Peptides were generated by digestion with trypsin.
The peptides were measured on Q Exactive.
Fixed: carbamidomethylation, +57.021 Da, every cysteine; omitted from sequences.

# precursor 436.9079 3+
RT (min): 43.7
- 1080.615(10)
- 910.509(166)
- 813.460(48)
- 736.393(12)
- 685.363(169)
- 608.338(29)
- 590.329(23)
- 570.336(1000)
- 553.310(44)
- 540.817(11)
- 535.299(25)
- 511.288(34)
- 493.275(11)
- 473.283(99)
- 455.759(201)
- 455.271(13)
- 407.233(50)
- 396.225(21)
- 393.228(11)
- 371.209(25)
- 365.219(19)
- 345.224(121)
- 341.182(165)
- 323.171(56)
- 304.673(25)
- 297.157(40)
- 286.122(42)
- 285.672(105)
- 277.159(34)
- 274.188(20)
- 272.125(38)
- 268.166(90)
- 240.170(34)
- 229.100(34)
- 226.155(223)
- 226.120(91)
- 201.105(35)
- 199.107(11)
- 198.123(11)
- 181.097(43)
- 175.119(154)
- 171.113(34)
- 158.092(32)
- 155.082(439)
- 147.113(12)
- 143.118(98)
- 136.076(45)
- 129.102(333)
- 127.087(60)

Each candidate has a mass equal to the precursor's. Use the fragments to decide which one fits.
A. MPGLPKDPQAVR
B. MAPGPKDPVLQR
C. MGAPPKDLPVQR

The peptide is MPGLPKDPQAVR (A).

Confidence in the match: 0.99
Assignments: 175.119 (y1), 274.188 (y2), 345.224 (y3), 473.283 (y4), 570.336 (y5), 285.672 (y5²⁺), 685.363 (y6), 813.460 (y7), 407.233 (y7²⁺), 910.509 (y8), 455.759 (y8²⁺), 1080.615 (y10), 540.817 (y10²⁺), 393.228 (y11³⁺), 229.100 (b2), 286.122 (b3), 158.092 (y1-NH3), 455.271 (y4-H2O), 553.310 (y5-NH3), 277.159 (y5-NH3²⁺), 201.105 (a2), 127.087 (int. PG-CO), 143.118 (int. GL-CO), 155.082 (int. PG), 171.113 (int. GL), 198.123 (int. PQ-CO), 226.120 (int. PQ), 226.155 (int. PK), 268.166 (int. PGL), 297.157 (int. PQA), 341.182 (int. PKD), 365.219 (int. PGLP), 396.225 (int. PQAV), 608.338 (int. PGLPKD)